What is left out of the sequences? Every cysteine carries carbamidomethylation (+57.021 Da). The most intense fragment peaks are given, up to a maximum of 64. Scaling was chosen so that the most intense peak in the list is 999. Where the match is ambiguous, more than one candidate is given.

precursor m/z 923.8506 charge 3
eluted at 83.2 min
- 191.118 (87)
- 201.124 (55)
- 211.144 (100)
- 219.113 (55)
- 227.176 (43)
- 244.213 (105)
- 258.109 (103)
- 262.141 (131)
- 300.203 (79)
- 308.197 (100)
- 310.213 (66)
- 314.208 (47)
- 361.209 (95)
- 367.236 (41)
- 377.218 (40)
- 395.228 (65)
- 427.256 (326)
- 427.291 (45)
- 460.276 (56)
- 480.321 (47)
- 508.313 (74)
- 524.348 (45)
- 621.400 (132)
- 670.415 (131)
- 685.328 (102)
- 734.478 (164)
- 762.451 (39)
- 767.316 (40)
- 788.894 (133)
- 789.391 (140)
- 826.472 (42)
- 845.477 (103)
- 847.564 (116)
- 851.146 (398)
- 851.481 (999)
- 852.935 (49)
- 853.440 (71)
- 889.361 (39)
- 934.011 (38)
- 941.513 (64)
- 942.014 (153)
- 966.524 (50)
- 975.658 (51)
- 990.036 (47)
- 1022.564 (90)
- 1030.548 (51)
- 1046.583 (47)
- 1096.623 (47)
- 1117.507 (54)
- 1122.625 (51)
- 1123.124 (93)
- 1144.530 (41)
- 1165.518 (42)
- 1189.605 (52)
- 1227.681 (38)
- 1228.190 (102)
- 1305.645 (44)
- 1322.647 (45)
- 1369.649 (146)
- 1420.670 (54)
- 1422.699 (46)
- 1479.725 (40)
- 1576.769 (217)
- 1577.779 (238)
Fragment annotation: 191.118 is a2, 219.113 is b2, 262.141 is y2, 361.209 is y3, 460.276 is y4, 670.415 is y6, 788.894 is y14 2+, 789.391 is y14 2+ M+1, 851.146 is y23 3+, 851.481 is y23 3+ M+1, 852.935 is y15 2+, 853.440 is y15 2+ M+1, 1022.564 is y18 2+, 1122.625 is y20 2+, 1123.124 is y20 2+ M+1, 1227.681 is y22 2+, 1228.190 is y22 2+ M+1, 1422.699 is y12, 1479.725 is y13, 1576.769 is y14, 1577.779 is y14 M+1
Potential peptides:
* FAPPLSIIIIKPGTYEETEPIVVDK | 99%
Modified residues: none | Formula: C131H209N27O38 | Explained intensity: 51% | Species: Entamoeba histolytica | Residues whose order the peaks leave open: F1-A2, P4-L5, S6-I7, T14-E19, P20-I21, D24-K25

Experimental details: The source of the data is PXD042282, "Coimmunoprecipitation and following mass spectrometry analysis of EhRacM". This sample is of Entamoeba histolytica HM-1:IMSS origin. The sample: strain: HM-1:IMSS; material: trophozoites; genotype: HA-EhRacM overexpression; treatment: DSP crosslinking; medium: BIS medium; extract: anti-HA co-immunoprecipitation eluate. The digesting enzyme was trypsin. Instrument for these spectra: Orbitrap Fusion Lumos.